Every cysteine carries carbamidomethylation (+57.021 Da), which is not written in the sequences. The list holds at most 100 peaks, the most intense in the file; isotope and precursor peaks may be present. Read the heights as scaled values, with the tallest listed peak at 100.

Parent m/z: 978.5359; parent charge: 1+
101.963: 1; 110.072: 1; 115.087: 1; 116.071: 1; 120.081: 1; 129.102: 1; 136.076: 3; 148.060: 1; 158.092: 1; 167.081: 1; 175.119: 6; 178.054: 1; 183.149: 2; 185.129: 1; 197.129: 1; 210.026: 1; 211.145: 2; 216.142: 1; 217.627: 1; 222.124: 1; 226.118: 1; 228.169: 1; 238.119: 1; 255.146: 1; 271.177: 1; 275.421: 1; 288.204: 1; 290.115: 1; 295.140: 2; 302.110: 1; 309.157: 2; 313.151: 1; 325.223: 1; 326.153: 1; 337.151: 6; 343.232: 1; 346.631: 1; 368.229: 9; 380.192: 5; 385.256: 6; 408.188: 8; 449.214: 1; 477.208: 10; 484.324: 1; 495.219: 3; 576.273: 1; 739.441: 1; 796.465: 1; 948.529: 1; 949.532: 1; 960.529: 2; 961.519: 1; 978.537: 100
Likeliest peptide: [-17.0265]-QAGPASVPLR, 0.99
Modifications: cyclisation to pyroglutamate on the N-terminus
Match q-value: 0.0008
Protein match: Protein disulfide-isomerase A3 (Pdia3, P27773)
Location: 131-140
Neutral mass: 977.529 Da
Residues the ladder does not order: Q1-A2
What each peak is: 175.119 (y1) | 288.204 (y2) | 385.256 (y3) | 484.324 (y4) | 739.441 (y7) | 796.465 (y8) | 337.151 (b4) | 408.188 (b5) | 495.219 (b6) | 477.208 (b6-H2O) | 576.273 (b7-H2O) | 309.157 (a4) | 380.192 (a5) | 960.529 (prec-H2O) | 961.519 (prec-NH3) | 978.537 (prec) | 183.149 (int(PL-CO)) | 197.129 (int(VP)) | 211.145 (int(PL)) | 226.118 (int(AGP)) | 313.151 (int(GPAS))

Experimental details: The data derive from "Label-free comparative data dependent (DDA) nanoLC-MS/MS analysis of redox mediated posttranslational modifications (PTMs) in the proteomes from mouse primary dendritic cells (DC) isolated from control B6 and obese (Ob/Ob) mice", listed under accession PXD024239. Sample: Mus musculus. Enzyme used for proteolysis: trypsin. The experiment used Q Exactive HF as its mass spectrometer.